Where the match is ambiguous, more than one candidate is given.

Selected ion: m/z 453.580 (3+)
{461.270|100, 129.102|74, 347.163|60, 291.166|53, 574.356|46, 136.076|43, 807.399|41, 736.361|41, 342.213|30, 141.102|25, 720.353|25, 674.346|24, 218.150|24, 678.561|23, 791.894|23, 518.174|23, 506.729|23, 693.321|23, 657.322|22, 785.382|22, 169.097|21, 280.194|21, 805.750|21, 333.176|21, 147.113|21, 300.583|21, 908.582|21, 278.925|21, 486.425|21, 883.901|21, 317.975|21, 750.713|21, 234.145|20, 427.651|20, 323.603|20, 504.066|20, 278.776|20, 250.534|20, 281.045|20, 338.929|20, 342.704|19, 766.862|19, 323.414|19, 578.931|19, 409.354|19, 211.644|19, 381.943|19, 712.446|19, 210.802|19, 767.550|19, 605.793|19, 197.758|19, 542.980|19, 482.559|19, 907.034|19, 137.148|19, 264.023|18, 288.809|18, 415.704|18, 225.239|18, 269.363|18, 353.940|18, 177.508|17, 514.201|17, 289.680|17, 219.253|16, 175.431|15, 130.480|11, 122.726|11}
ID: GGKVEDAQIGIGSK (confidence 0.99)
Modified residues: none; Chemical formula: C57H99N17O21; Intensity explained: 24%; Bond coverage: 7 of 13; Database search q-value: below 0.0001; Protein match: Nuclear thiol peroxidase (CHLRE_02g095069v5, A0A2K3E1M8); Residues whose order the peaks leave open: G1-V4, E5-A7, G10-I11
Peak identities:
mz,ion
461.270,y(5)
129.102,y(1)-H2O
291.166,y(3)
574.356,y(6)
342.213,b(4)
657.322,b(7)
785.382,b(8)
147.113,y(1)
234.145,y(2)
342.704,y(7)-H2O^2

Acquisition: Sample organism: Chlamydomonas reinhardtii. Recorded for this sample: material: soluble secretome of mating gametes; extract: SDS-PAGE gel slice, tryptic digest. Digest: trypsin. Measured on Orbitrap Fusion.